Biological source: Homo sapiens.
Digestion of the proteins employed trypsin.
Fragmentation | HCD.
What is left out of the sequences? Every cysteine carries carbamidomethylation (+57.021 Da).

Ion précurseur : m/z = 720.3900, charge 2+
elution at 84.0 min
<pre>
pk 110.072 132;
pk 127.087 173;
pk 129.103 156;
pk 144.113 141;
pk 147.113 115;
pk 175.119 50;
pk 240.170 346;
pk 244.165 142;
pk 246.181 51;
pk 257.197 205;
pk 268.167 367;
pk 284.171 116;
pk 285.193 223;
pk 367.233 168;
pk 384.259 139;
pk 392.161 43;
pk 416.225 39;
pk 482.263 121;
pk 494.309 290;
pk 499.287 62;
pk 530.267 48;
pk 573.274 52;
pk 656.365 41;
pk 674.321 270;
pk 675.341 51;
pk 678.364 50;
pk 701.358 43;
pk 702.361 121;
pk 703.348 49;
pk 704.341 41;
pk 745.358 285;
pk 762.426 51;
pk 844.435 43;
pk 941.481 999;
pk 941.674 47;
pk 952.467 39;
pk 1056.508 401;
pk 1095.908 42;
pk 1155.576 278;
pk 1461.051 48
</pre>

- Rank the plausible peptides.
  (carb)-KLVDPVAGSGGPGSR (prob. 90%)

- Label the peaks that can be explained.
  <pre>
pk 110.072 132 ?;
pk 127.087 173 ?;
pk 129.103 156 ?;
pk 144.113 141 a1;
pk 147.113 115 ?;
pk 175.119 50 y1;
pk 240.170 346 ?;
pk 244.165 142 ?;
pk 246.181 51 ?;
pk 257.197 205 a2;
pk 268.167 367 b2-NH3;
pk 284.171 116 ?;
pk 285.193 223 b2;
pk 367.233 168 b3-NH3;
pk 384.259 139 b3;
pk 392.161 43 ?;
pk 416.225 39 y4;
pk 482.263 121 b4-NH3;
pk 494.309 290 ?;
pk 499.287 62 b4;
pk 530.267 48 y6;
pk 573.274 52 ?;
pk 656.365 41 ?;
pk 674.321 270 y8;
pk 675.341 51 ?;
pk 678.364 50 ?;
pk 701.358 43 ?;
pk 702.361 121 ?;
pk 703.348 49 ?;
pk 704.341 41 ?;
pk 745.358 285 y9;
pk 762.426 51 ?;
pk 844.435 43 y10;
pk 941.481 999 y11;
pk 941.674 47 ?;
pk 952.467 39 ?;
pk 1056.508 401 y12;
pk 1095.908 42 ?;
pk 1155.576 278 y13;
pk 1461.051 48 ?
</pre>

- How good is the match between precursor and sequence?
  Compared with the calculated m/z (720.3837), the error amounts to +8.7 ppm.